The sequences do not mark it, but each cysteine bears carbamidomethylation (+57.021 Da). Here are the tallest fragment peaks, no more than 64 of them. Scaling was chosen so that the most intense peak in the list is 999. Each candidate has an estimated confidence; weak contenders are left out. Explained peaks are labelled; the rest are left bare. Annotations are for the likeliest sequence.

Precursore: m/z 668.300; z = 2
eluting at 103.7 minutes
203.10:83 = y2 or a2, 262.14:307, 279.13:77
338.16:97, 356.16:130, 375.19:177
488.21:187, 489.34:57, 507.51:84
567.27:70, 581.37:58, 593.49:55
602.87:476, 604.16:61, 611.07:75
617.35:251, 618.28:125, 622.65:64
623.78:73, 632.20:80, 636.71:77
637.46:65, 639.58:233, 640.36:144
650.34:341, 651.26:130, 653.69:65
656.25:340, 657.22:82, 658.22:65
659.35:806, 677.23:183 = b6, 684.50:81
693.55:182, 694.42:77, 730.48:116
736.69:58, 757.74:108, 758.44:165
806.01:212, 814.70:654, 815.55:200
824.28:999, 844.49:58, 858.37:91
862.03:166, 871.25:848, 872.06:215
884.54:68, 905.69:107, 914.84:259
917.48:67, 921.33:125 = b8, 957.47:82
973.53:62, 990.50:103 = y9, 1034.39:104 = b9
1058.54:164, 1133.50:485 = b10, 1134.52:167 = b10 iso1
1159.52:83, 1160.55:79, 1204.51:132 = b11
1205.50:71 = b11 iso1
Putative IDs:
- DDDPSFDELVAL, 90%
Chemical formula: C58H86N12O24
Explained intensity: 13%
Cleavages seen: 6 of 11
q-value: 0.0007
From protein: PTS system mannose-specific EIIAB component (manX, P69799)
Protein positions: 106-117
Species: Escherichia coli
Measured neutral mass: 1334.585 Da
Order not fixed by the main ion series: P4-F6, D7-E8

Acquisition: Material from Escherichia coli was analysed. Experimental condition: method: C18 nanoLC, Orbitrap Fusion Lumos, positive mode, DDA CID. The proteins were cleaved with trypsin. Peptide fragmentation: CID. Low-resolution MS/MS; allow 0.5 m/z on fragment masses.